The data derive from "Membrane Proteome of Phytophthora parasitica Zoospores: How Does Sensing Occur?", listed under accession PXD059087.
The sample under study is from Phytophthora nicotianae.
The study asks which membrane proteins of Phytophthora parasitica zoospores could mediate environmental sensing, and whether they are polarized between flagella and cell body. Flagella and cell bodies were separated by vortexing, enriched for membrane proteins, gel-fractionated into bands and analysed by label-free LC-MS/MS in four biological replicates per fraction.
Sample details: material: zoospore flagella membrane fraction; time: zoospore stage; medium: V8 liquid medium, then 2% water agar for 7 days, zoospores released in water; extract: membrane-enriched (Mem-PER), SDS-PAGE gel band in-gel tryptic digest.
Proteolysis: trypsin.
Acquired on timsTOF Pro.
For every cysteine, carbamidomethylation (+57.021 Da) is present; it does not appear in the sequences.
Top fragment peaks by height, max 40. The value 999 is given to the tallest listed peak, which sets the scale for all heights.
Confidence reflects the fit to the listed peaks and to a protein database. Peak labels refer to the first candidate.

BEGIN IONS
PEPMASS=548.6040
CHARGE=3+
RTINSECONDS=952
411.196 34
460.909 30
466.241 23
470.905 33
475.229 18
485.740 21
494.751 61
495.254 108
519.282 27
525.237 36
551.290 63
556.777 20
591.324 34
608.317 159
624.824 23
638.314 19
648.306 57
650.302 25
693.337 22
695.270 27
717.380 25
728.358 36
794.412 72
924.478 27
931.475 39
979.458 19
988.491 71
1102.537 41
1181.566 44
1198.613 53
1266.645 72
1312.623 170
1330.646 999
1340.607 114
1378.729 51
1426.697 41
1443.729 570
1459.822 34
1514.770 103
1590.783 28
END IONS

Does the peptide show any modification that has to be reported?
Yep: oxidation on M11.

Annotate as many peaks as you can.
[(794.412, "y7"), (931.475, "y8"), (466.241, "y8++"), (988.491, "y9"), (494.751, "y9++"), (551.290, "y10++"), (608.317, "y11++"), (1330.646, "y12"), (1443.729, "y13"), (1514.770, "y14"), (485.740, "y9-H2O++"), (1266.645, "y12-CH4SO"), (1312.623, "y12-H2O"), (1426.697, "y13-NH3"), (525.237, "b5-H2O"), (638.314, "b6-H2O")]

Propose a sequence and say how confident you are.
#1 EALDNIGHTTM(+15.99)ANIK | good, 90%